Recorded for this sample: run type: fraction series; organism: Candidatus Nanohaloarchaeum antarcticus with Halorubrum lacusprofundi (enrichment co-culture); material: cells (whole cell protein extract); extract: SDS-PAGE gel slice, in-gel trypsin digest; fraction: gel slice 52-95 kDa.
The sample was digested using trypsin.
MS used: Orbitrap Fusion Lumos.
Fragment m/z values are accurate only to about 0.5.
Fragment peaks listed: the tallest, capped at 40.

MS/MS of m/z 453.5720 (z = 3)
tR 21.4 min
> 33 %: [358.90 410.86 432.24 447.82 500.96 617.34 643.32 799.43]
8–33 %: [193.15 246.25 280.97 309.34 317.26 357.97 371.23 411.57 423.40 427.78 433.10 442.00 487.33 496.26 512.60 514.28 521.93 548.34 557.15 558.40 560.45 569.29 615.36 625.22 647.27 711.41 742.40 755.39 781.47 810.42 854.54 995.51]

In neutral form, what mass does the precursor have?
Applying (m/z − 1.00728) × 3 yields 1357.694 Da.

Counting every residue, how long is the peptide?
12 residues.

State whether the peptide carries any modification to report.
No.

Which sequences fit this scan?
ELRDEVGKDAAR, probability 0.99

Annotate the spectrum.
parent-H2O^3: 447.82
b5: 643.32
y4: 432.24
y6: 617.34
y7^2: 358.90
b7: 799.43
y11^3: 410.86
b6: 742.40
y5: 560.45
b10-H2O^2: 548.34
y11^2 or a5: 615.36
y3: 317.26
y6^2: 309.34
y8^2: 423.40
b4: 514.28
b9^2: 521.93
b4-H2O: 496.26
y5^2: 280.97
y2: 246.25
y4 iso1: 433.10
a3: 371.23

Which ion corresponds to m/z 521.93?
m/z 521.93, ion b9^2, the first 9 residues (ELRDEVGKD), charge 2+.

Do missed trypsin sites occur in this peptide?
Missed cleavage count: 2; located after R3 and K8.